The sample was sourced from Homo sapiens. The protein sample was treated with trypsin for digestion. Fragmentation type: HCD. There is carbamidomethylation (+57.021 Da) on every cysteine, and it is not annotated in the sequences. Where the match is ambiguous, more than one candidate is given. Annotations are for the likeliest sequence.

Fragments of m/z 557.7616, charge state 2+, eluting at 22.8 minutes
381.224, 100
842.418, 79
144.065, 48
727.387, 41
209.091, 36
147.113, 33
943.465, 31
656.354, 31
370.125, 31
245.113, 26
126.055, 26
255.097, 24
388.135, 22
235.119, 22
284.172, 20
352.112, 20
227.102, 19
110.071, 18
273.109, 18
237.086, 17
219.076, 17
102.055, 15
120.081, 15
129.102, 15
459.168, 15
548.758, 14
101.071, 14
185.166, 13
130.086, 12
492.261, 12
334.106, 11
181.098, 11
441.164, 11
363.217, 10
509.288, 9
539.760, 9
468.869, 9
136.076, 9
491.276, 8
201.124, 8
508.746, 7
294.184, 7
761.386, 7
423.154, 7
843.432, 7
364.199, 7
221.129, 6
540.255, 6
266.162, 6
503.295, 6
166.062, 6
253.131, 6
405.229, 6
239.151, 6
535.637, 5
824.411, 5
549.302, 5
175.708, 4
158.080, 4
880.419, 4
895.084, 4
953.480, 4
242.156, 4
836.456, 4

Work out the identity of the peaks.
101.07 Q immonium; 102.06 E immonium; 110.07 H immonium; 120.08 F immonium; 129.10 y1-H2O; 130.09 y1-NH3; 144.07 a1; 147.11 y1; 235.12 int PH; 245.11 a2; 255.10 b2-H2O; 266.16 y2-H2O; 273.11 b2; 284.17 y2; 363.22 y3-H2O; 364.20 y6 2+; 370.13 b3-H2O; 381.22 y3; 388.14 b3; 441.16 b4-H2O; 459.17 b4; 491.28 y4-H2O; 492.26 y4-NH3; 509.29 y4; 548.76 parent-H2O 2+; 656.35 y5; 727.39 y6; 824.41 y7-H2O; 842.42 y7; 943.47 y8

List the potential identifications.
(ac)-ETDAFQPHK, 0.99

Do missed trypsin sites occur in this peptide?
Zero missed sites.